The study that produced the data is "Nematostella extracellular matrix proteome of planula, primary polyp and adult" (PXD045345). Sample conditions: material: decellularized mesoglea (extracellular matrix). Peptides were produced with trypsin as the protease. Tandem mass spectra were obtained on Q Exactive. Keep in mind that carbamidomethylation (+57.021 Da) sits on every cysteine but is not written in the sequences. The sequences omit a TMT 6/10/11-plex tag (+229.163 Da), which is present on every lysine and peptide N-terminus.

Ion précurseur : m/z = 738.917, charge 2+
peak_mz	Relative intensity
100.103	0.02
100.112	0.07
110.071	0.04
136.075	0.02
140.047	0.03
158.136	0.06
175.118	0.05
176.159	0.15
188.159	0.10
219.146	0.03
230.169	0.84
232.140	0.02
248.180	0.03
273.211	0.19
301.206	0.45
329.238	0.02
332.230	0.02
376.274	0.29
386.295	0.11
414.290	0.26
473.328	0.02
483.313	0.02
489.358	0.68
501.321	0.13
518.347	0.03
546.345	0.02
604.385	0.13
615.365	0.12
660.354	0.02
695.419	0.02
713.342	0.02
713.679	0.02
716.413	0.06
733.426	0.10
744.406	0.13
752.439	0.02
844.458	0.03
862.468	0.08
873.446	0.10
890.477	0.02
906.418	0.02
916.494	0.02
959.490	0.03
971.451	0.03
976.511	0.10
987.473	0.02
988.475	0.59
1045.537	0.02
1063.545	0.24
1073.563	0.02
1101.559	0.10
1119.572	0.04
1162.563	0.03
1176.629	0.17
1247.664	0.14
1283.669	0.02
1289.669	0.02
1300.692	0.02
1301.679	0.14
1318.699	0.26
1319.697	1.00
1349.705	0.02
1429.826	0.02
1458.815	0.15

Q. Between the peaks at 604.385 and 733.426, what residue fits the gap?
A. The residue matching the gap of 129.041 is glutamate (E), residue mass 129.043.

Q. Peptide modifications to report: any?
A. No, nothing to report.

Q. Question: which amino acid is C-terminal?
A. Lysine (K)

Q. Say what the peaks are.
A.
* 230.169 = intact tag
* 273.211 = a1
* 301.206 = b1
* 376.274 = y1
* 386.295 = a2
* 414.290 = b2
* 473.328 = a3
* 483.313 = b3-18
* 489.358 = y2
* 501.321 = b3
* 604.385 = y3
* 615.365 = b4
* 716.413 = a5
* 733.426 = y4
* 744.406 = b5
* 844.458 = y5-18
* 862.468 = y5
* 873.446 = b6
* 959.490 = y6-17
* 971.451 = b7-17
* 976.511 = y6
* 988.475 = b7
* 1045.537 = y7-18
* 1063.545 = y7
* 1073.563 = a8
* 1101.559 = b8
* 1176.629 = y8

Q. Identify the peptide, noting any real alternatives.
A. ALSNEEDLK, 99%

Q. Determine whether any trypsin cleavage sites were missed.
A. Count: 0.